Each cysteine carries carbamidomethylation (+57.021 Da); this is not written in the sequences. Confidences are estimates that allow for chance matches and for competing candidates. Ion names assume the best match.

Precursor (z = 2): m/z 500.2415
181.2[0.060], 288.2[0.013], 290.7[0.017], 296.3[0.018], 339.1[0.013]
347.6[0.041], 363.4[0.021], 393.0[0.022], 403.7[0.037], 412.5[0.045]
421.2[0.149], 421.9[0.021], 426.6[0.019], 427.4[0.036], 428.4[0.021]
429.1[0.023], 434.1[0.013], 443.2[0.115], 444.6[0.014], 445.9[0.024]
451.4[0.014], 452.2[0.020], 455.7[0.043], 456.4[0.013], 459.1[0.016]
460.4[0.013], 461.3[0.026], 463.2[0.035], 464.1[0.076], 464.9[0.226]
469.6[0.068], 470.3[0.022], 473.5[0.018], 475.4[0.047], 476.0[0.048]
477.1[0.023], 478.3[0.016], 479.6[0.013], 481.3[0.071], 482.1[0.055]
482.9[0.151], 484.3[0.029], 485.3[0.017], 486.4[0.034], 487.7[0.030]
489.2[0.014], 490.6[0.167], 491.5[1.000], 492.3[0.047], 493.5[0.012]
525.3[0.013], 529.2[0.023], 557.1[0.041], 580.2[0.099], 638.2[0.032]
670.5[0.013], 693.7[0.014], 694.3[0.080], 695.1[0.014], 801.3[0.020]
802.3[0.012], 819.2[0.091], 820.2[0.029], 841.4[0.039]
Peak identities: [(491.5, "prec-H2O++"), (464.9, "y7++"), (421.2, "y6++"), (443.2, "y3"), (580.2, "y4"), (819.2, "b7"), (694.3, "y5"), (181.2, "y1"), (347.6, "y5++"), (557.1, "b5"), (841.4, "y6"), (820.2, "b7 iso1"), (529.2, "a5"), (801.3, "b7-H2O"), (695.1, "y5 iso1")]
Best match: ASFNHFDR(+6.02) - 0.99
PTMs: a heavy SILAC label on R8 | Monoisotopic mass: 998.4666 Da | Intensity explained: 56% | Bond coverage: 6 of 7 | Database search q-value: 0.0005

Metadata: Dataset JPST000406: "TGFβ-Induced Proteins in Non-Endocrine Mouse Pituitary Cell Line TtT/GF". The biological material was derived from Mus musculus. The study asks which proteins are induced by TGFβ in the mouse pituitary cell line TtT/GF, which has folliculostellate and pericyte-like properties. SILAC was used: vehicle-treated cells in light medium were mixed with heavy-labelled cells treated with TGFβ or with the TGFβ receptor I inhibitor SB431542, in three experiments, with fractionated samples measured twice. Experimental condition: strain: TtT/GF; material: cultured cells; silac mix: vehicle (light) and SB431542 TGFβ receptor I inhibitor (heavy); fraction: fraction 15. The protease here was trypsin. Instrument for these spectra: LTQ Orbitrap. Fragments were measured at unit resolution, so match them within 0.5 m/z.